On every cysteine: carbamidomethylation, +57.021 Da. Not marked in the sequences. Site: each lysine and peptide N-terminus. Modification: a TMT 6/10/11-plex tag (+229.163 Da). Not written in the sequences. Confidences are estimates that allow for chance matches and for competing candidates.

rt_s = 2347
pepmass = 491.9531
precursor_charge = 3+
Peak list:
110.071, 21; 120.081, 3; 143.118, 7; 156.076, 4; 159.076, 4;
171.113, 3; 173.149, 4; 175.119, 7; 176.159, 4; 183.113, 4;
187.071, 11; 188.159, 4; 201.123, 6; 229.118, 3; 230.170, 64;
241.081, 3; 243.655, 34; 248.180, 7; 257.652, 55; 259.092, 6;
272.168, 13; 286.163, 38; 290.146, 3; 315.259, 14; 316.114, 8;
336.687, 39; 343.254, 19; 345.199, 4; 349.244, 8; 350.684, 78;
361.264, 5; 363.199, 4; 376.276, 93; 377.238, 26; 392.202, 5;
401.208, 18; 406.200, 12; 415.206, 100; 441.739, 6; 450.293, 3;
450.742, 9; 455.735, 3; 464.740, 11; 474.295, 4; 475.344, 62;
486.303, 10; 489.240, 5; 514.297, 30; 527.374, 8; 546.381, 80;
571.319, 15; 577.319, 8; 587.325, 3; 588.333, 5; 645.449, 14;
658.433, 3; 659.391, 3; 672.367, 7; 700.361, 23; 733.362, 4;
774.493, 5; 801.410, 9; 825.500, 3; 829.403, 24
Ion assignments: 110.071 -> immonium H, 120.081 -> immonium F, 143.118 -> int VA-CO, 159.076 -> int GE-CO, 171.113 -> int VA, 187.071 -> int GE, 201.123 -> int EV-CO, 229.118 -> int EV, 230.170 -> whole tag, 241.081 -> int EE-H2O, 257.652 -> b2^2, 259.092 -> int EE, 286.163 -> b3^2, 316.114 -> int GEE, 349.244 -> a1, 350.684 -> b4^2, 376.276 -> y1, 377.238 -> b1, 406.200 -> b5-H2O^2, 415.206 -> b5^2, 455.735 -> b6-H2O^2, 464.740 -> b6^2, 475.344 -> y2, 486.303 -> a2, 514.297 -> b2, 546.381 -> y3, 571.319 -> b3, 645.449 -> y4, 672.367 -> a4, 700.361 -> b4, 774.493 -> y5, 801.410 -> a5, 829.403 -> b5
Leading candidate: FHGEEVAVK, probability 0.99
Molecular formula: C62[13C]8H110N14[15N]2O18
Calculated monoisotopic mass: 1472.8393 Da
Explained intensity: 77%
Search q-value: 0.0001
Residues the ladder does not order: none

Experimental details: Species in the dataset: Homo sapiens and Mus musculus. Experimental condition: method: TMT isobaric labelling, high pH reversed-phase fractionation, nanoLC-MS/MS DDA; fraction: fraction 11. Digestion enzyme: trypsin. Peptides were fragmented with HCD.